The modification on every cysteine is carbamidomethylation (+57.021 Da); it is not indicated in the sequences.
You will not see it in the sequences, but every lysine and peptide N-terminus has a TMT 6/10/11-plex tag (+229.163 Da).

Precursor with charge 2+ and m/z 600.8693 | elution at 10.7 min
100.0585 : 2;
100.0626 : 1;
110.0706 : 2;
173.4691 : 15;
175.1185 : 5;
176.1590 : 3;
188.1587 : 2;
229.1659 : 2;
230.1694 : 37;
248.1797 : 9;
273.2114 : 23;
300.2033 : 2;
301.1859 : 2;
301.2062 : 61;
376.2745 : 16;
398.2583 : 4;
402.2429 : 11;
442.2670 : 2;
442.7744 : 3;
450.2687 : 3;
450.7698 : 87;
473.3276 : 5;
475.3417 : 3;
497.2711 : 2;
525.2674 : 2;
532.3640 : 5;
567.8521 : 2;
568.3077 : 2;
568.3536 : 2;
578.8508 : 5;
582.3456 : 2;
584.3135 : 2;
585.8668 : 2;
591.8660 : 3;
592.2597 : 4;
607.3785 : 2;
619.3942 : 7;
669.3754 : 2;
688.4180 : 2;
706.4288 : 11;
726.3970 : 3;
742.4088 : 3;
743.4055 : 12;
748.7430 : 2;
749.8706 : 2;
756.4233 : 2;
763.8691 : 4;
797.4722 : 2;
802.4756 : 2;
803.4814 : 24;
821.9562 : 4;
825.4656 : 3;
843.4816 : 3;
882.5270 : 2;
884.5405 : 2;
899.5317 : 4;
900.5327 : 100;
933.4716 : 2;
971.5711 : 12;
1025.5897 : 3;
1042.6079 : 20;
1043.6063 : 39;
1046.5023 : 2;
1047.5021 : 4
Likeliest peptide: APPSSGVK
Posterior probability: 0.99
Calculated mass: 1199.7280 Da; Source protein: Putative pyridoxal phosphate binding protein (CTHT_0064590, G0SG06); Protein positions: 27-34; Organism: Chaetomium thermophilum
What each peak is: 900.5327 y7, 450.7698 y7 2+, 301.2062 b1, 230.1694 whole tag, 803.4814 y6, 273.2114 a1, 376.2745 y1, 706.4288 y5, 402.2429 y6 2+, 619.3942 y4, 532.3640 y3, 398.2583 b2, 825.4656 b7, 475.3417 y2, 726.3970 b6, 591.8660 p-H2O 2+, 882.5270 y7-H2O, 688.4180 y5-H2O, 582.3456 b4, 669.3754 b5, 797.4722 a7, 525.2674 PPSSGV internal

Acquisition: Organism: Thermochaetoides thermophila. Experimental condition: strain: CGMCC 3.17990; material: mycelium; medium: CCM medium; time: 3 days growth; temperature: 30, 50 and 55 °C mixed in one TMT set; fraction: 12. For digestion, trypsin was used. The measurements used Q Exactive Plus as the mass spectrometer and HCD for fragmentation.